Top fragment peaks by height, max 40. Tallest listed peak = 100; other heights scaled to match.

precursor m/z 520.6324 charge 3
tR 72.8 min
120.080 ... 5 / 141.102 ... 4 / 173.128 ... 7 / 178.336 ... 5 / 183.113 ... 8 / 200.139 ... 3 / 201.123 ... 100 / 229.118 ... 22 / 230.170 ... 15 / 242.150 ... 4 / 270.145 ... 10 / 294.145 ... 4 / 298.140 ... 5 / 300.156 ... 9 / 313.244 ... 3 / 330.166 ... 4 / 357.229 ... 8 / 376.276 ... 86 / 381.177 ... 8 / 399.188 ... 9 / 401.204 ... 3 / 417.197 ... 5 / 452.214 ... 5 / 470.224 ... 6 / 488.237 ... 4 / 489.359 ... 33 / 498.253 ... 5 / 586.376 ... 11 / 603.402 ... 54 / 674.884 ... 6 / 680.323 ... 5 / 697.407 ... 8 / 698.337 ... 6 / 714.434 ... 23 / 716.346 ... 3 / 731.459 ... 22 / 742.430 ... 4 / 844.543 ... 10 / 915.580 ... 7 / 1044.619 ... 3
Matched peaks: a2 = 201.123; b2 = 229.118; cleaved tag = 230.170; int. LQ = 242.150; b3-18 = 298.140; int. VEA = 300.156; int. TVE = 330.166; y1 = 376.276; b4-18 = 399.188; int. TVEA = 401.204; b4 = 417.197; y2 = 489.359; b5-18 = 498.253; y3-17 = 586.376; y3 = 603.402; b7-18 = 698.337; y4-17 = 714.434; b7 = 716.346; y4 = 731.459; y5 = 844.543; y6 = 915.580; y7 = 1044.619
Best hit: DLSTVEALQNLK[TMT6plex]
How sure: firm
Competing matches: n/a
Modifications: a TMT 6/10/11-plex tag on K12; Elemental formula: C65[13C]4H119N16[15N]O23; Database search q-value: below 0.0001; Source protein: Acidic leucine-rich nuclear phosphoprotein 32 family member E (ANP32E, Q9BTT0); Protein positions: 102-113; Order not shown by the fragments: D1-L2, S3-T4

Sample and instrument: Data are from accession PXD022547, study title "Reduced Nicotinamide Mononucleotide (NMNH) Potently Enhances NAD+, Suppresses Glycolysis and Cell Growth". The sample was obtained from Homo sapiens. Sample details: material: cultured cells. The peptides come from proteins digested with trypsin. Acquisition: HCD on Orbitrap Fusion Lumos.